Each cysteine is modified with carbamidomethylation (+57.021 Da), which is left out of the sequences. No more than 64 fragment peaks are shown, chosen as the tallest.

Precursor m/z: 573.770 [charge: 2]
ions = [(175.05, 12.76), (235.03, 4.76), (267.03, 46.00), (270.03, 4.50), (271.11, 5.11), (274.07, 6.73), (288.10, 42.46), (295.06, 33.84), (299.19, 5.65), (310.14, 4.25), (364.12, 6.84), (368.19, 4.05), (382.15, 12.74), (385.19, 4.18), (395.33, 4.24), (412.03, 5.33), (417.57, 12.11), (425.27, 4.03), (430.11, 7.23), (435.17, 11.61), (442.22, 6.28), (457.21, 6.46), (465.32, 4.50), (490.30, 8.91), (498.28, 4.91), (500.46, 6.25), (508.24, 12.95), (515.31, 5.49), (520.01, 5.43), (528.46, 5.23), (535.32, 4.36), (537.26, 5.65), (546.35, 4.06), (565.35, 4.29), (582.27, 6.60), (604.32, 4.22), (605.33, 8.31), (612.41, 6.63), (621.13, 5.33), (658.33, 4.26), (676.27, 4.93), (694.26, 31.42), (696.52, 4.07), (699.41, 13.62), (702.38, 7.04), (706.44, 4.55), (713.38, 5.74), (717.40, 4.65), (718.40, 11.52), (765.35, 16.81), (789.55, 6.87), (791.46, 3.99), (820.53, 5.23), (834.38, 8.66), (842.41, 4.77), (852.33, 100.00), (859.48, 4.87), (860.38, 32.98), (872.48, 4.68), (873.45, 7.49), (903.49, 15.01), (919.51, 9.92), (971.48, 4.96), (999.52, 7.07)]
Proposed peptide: FFSAEGGFER
Chance of being right: 0.99
Next best: nothing close
Mods: none
Calculated mass: 1145.5142 Da
Share of listed intensity explained: 50%
Bonds covered: 7 of 9
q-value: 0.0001
Protein match: V-type proton ATPase subunit (CGC20_24075, A0A3S7WP99)
Location: 161-170
Order not fixed by the main ion series: G7-E9
Fragment assignments: 175.05 is y1 | 267.03 is a2 | 295.06 is b2 | 364.12 is b3-H2O | 382.15 is b3 | 417.57 is y8-H2O++ | 425.27 is a4 | 435.17 is b4-H2O | 490.30 is y4-H2O | 508.24 is y4 | 582.27 is b5 | 621.13 is b6-H2O | 676.27 is y6-H2O | 694.26 is y6 | 765.35 is y7 | 834.38 is y8-H2O | 852.33 is y8 | 999.52 is y9

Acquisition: Species: Leishmania donovani. Sample conditions: strain: HU3; material: promastigote cells; time: mid-logarithmic growth phase; medium: RPMI with 10% fetal bovine serum and hemin. Digest: trypsin. Instrument | LTQ Orbitrap Velos. Fragment masses are of low resolution, good to about 0.5 m/z.